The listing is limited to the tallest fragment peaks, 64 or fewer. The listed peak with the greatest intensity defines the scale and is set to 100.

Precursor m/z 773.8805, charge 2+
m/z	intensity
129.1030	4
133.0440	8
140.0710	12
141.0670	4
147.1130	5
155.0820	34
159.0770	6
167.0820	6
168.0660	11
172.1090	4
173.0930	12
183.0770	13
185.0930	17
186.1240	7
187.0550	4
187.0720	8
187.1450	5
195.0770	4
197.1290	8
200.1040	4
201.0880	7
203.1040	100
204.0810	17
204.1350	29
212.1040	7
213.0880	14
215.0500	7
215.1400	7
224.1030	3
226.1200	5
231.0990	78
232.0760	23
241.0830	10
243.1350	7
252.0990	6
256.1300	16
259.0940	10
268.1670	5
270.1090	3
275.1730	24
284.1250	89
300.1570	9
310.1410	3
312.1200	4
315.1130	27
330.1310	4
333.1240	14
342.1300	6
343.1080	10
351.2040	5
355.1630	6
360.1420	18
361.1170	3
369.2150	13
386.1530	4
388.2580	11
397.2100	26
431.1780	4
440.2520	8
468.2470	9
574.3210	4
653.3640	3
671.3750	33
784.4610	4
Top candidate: TEEAC[+57.0215]ATLPGELAGK
P(correct): 99%
Elemental formula: C64H107N17O25S
Calculated mass: 1545.7345 Da
Intensity explained: 65%
Cleavages seen: 10 of 14
From protein: Arginine kinase (MGAL_10B039074, A0A8B6G3L2)
Organism: Mytilus galloprovincialis
Residues whose order the peaks leave open: T1-E2, C5-T7, G10-E11
Assignments: 147.1130 y1, 204.1350 y2, 275.1730 y3, 388.2580 y4, 574.3210 y6, 671.3750 y7, 784.4610 y8, 231.0990 b2, 360.1420 b3, 431.1780 b4, 129.1030 y1-H2O, 186.1240 y2-H2O, 653.3640 y7-H2O, 213.0880 b2-H2O, 342.1300 b3-H2O, 203.1040 a2, 268.1670 int(LPG), 284.1250 int(PGE), 300.1570 int(GEL), 312.1200 int(EEA-H2O), 315.1130 int(C[+57.0215]AT-H2O), 330.1310 int(EEA), 333.1240 int(C[+57.0215]AT), 343.1080 int(EAC[+57.0215]-H2O), 361.1170 int(EAC[+57.0215]), 369.2150 int(TLPG), 397.2100 int(LPGE), 468.2470 int(PGELA), 133.0440 imm C(cam)

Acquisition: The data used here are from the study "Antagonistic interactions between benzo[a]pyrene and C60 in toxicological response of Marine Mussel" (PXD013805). Source organism: Mytilus galloprovincialis. Conditions of this sample: material: digestive gland. The proteins were cleaved with trypsin. Data acquired on LTQ Orbitrap Velos.